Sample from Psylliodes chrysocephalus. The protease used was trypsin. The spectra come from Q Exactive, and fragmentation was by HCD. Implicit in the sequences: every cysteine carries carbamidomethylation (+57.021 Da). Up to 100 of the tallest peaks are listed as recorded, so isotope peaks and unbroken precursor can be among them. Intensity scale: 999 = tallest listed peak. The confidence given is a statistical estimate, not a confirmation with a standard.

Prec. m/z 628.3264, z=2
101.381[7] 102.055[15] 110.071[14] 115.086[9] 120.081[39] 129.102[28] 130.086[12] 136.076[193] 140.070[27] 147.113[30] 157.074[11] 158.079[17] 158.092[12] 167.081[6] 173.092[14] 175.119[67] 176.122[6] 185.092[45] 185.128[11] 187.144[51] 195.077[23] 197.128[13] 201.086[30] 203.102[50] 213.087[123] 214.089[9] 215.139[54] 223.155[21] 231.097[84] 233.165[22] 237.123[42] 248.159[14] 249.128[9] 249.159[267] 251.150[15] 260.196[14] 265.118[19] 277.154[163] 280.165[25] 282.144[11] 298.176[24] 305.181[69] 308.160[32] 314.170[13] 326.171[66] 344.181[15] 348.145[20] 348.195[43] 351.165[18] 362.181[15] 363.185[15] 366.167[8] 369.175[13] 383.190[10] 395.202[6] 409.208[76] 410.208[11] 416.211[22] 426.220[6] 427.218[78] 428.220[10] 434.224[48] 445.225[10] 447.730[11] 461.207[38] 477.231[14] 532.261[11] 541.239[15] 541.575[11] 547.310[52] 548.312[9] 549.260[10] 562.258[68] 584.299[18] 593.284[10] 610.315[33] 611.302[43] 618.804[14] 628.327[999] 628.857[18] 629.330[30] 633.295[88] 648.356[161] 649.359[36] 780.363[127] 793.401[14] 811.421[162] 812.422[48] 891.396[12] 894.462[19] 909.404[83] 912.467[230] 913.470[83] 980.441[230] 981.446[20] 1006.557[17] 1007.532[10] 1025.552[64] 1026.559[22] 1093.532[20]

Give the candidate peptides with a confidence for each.
ETITYTLEGTK (firm, 99%)

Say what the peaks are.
{"102.055": "a1+", "129.102": "y1-H2O+", "130.086": "y1-NH3+", "136.076": "imm. Y", "147.113": "y1+", "187.144": "int(TI-CO)", "197.128": "int(TI-H2O)", "203.102": "a2+", "213.087": "b2-H2O+", "214.089": "b2-H2O+ isotope", "215.139": "int(TI)", "231.097": "b2+", "237.123": "int(TY-CO)", "248.159": "y2+", "265.118": "int(TY)", "305.181": "y3+", "326.171": "b3-H2O+", "344.181": "b3+", "366.167": "int(TYT)", "416.211": "y4-H2O+", "427.218": "b4-H2O+", "428.220": "b4-H2O+ isotope", "434.224": "y4+", "445.225": "b4+", "447.730": "y8-H2O++", "547.310": "y5+", "548.312": "y5+ isotope", "628.327": "parent++", "648.356": "y6+", "649.359": "y6+ isotope", "793.401": "y7-H2O+", "811.421": "y7+", "812.422": "y7+ isotope", "894.462": "y8-H2O+", "912.467": "y8+", "913.470": "y8+ isotope", "1007.532": "y9-H2O+", "1025.552": "y9+", "1026.559": "y9+ isotope"}
Probably mixed in: YLAEFATGNDR, charge 2, m/z 628.80; its peaks: y1+ 175.119, b2+ 277.154, y4+ 461.207, b4+ 477.231, y5+ 562.258, y6+ 633.295, y7+ 780.363, y8+ 909.404, y9+ 980.441, y10+ 1093.532